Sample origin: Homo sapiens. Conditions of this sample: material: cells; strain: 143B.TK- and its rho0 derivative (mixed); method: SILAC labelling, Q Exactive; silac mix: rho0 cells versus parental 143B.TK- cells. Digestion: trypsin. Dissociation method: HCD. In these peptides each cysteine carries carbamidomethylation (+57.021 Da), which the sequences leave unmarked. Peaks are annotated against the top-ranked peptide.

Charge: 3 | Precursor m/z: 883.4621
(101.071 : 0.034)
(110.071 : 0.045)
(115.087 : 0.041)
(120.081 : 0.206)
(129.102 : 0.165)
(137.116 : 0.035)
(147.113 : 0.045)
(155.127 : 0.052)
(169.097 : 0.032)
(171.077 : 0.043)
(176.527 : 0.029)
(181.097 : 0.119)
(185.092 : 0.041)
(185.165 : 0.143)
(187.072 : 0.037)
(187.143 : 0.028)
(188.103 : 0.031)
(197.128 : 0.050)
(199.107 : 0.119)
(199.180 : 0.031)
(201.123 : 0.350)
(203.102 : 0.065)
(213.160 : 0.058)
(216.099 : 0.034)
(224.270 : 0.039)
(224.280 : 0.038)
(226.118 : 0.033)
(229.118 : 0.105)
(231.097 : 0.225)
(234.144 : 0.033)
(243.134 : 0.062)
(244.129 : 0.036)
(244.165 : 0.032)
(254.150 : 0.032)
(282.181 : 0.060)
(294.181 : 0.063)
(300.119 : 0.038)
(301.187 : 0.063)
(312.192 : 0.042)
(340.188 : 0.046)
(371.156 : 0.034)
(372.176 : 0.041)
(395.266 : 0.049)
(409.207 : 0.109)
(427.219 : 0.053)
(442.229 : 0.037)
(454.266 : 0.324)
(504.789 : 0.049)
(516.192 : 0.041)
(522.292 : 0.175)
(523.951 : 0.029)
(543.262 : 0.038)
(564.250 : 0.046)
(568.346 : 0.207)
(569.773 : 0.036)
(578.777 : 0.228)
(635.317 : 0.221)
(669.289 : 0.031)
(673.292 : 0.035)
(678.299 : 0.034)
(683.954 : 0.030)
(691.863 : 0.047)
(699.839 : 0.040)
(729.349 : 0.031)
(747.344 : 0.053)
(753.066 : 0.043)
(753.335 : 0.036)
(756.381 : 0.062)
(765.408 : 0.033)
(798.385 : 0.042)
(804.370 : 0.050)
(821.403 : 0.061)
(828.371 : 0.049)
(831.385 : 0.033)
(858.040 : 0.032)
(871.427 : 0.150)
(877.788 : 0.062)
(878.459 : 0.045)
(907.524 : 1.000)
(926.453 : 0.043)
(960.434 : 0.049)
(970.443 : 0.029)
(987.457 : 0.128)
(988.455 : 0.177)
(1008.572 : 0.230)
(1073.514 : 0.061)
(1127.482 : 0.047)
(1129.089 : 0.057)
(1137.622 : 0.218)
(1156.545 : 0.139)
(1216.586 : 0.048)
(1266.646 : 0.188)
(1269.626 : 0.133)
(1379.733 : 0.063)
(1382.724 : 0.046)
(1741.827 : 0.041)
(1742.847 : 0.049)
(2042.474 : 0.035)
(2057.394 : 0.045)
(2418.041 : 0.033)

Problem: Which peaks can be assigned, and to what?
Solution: y1 +K = 147.113; y2 +P = 244.165; y3 +G = 301.187; y6 +PAV = 568.346; y9 +PLE = 907.524; y9^2 = 454.266; y10 +T = 1008.572; y10^2 = 504.789; y11 +E = 1137.622; y12 +E = 1266.646; y13 +L = 1379.733; b2 +TE = 231.097; b7 = 747.344; b8 +G = 804.370; b10 +PS = 988.455; b11^2 +P = 543.262; b12 +A = 1156.545; b12^2 = 578.777; b13 +L = 1269.626; b13^2 = 635.317; b14 +L = 1382.724; b14^2 = 691.863; b15^2 +E = 756.381; b17 +ET = 1741.827; b17^2 = 871.427; y1-H2O = 129.102; y7-H2O^2 = 340.188; b3-H2O = 300.119; b4-H2O = 371.156; b7-H2O = 729.349; b10-H2O = 970.443; b12-H2O^2 = 569.773; a2 = 203.102; precursor-NH3^3 = 877.788; int. PA = 169.097; int. TP-H2O = 181.097; int. PS = 185.092; int. EG = 187.072; int. TP = 199.107; int. LE = 243.134; int. VGP = 254.150; int. PAL = 282.181; int. TPL-H2O = 294.181; int. TPL = 312.192; int. LEE = 372.176; int. PALL = 395.266

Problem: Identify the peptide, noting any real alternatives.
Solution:
1. TESAKTEGPSPALLEETPLEPAVGPK - near certain, 99%

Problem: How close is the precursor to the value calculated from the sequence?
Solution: The expected m/z is 883.4604, making the error +2.0 ppm.

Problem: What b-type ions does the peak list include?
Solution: b2, b7, b8, b10, b11, b12, b13, b14, b15 and b17.